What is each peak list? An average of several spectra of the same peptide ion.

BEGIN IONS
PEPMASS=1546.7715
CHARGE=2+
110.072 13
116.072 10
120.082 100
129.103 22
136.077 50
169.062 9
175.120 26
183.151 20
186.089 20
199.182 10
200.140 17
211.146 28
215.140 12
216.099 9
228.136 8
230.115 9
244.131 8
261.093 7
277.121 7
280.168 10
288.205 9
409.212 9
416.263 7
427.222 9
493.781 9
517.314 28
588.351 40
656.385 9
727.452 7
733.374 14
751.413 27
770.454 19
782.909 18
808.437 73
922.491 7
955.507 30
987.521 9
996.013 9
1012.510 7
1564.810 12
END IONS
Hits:
- GQESEVTGVKIHAEVPLSEM[+15.9949]FGYATQLR [0.90]
Calculated monoisotopic mass: 3091.5285 Da
Explained intensity: 75%
Backbone bonds with an ion: 12 of 27
Peak identities:
175.120  y1
288.205  y2
416.263  y3
517.314  y4
588.351  y5
751.413  y6
808.437  y7
955.507  y8
186.089  b2
733.374  b14²⁺
1564.810  b15
782.909  b15²⁺
996.013  b19²⁺
169.062  b2-NH3
922.491  b18-H2O²⁺
183.151  int(PL-CO)
211.146  int(PL)
230.115  int(TQ)
427.222  int(PLSE)
110.072  immonium H
120.082  immonium F
136.077  immonium Y

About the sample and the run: Derived from Escherichia coli. Frag. method: HCD.